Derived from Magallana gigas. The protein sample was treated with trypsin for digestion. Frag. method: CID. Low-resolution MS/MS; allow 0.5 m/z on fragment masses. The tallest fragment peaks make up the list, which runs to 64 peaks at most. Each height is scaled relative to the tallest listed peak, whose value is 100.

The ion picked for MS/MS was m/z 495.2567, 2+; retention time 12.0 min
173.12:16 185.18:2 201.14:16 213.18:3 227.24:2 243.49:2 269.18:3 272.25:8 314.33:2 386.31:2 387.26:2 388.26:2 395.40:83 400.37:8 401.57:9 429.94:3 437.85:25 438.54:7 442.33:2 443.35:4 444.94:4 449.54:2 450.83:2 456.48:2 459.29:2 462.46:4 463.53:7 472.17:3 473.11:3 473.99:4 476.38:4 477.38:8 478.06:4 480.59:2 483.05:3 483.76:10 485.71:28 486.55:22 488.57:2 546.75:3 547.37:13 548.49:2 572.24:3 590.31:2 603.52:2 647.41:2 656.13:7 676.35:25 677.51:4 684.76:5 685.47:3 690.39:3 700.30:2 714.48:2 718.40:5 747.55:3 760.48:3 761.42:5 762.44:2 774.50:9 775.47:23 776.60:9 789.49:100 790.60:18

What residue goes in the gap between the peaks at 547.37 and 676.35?
That is a gap of 128.98, so it matches glutamate (E) (residue mass 129.04).

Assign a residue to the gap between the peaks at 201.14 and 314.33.
gap=113.19; residue=leucine or isoleucine (L/I); residue mass=113.08

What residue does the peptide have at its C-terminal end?
R, that is, arginine.

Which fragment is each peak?
272.25 y2; 400.37 y3; 547.37 y4; 676.35 y5; 789.49 y6; 395.40 y6++; 201.14 b2; 314.33 b3; 443.35 b4; 718.40 b6; 173.12 a2; 690.39 a6; 548.49 y4 isotope; 677.51 y5 isotope; 790.60 y6 isotope

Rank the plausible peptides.
TVLEM[+15.9949]QPR (0.99)

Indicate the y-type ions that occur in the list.
y2, y3, y4, y5 and y6.

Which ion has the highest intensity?
The annotation at m/z 789.49 is y6, which stands for the last 6 residues (LEMQPR), charge 1+.

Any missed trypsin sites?
Zero.